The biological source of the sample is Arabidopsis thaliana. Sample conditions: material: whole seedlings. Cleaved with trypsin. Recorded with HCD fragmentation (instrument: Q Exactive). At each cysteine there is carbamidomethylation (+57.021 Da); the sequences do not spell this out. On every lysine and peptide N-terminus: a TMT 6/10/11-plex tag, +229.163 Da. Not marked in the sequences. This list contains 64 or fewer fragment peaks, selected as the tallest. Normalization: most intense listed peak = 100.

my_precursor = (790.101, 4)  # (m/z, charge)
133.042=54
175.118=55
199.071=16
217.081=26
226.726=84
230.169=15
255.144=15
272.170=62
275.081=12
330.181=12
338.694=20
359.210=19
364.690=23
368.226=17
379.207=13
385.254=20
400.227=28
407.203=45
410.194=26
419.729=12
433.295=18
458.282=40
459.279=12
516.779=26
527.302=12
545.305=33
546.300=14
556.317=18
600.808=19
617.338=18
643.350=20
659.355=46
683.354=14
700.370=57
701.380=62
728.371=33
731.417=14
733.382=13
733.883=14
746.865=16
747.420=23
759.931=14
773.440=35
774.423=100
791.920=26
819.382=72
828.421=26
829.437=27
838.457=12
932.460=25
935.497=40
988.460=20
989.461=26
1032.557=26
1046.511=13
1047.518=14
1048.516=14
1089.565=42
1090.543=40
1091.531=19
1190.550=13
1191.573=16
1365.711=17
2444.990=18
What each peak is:
- 175.118: y1 +R
- 272.170: y2 +P
- 400.227: y3 +Q
- 556.317: y5 +GV
- 643.350: y6 +S
- 700.370: y7 +G
- 828.421: y8 +Q
- 988.460: y9 +C
- 1190.550: y11 +TT
- 359.210: b1 +E
- 458.282: b2 +V
- 545.305: b3 +S
- 659.355: b4 +N
- 819.382: b5 +C
- 932.460: b6 +I
- 1046.511: b7 +N
- 255.144: y2-NH3
- 683.354: y7-NH3
- 527.302: b3-H2O
- 133.042: Imm-C(cam)
- 230.169: whole tag
- 459.279: b2 isotope
- 546.300: b3 isotope
- 829.437: y8 isotope
- 1047.518: b7 isotope
- 1048.516: b7 2nd isotope
- 1191.573: y11 isotope
Sequence: EVSNCINCDGAGSLTCTTCQGSGVQPR
Reliability: secure, 99%
Mods: only the fixed ones
Calculated monoisotopic mass: 3156.3896 Da
Cleavages seen: 16 of 26
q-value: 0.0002
Order not shown by the fragments: C8-C16, G23-V24